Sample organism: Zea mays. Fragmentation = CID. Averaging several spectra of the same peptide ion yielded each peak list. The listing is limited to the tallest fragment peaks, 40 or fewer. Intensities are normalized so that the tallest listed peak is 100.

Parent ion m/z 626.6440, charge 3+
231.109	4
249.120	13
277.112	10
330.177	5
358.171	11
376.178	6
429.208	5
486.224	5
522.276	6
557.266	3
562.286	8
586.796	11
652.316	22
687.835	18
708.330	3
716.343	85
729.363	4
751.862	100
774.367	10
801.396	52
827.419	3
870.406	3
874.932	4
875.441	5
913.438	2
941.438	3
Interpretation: EFVAGAMELRPDSSVNR
Probability correct: 0.99
Also possible: nothing close
PTMs: none; Elemental formula: C79H128N24O27S; Monoisotopic mass: 1876.9101 Da; Explained intensity: 94%; Bonds covered: 10 of 16; Order taken from the database: L9-R10, P11-D12, S13-R17
Assignments: 562.286 y5 | 774.367 y7 | 522.276 y9++ | 586.796 y10++ | 652.316 y11++ | 687.835 y12++ | 716.343 y13++ | 751.862 y14++ | 801.396 y15++ | 874.932 y16++ | 277.112 b2 | 376.178 b3 | 913.438 y8-NH3 | 358.171 b3-H2O | 429.208 b4-H2O | 486.224 b5-H2O | 557.266 b6-H2O | 249.120 a2 | 875.441 y16++ isotope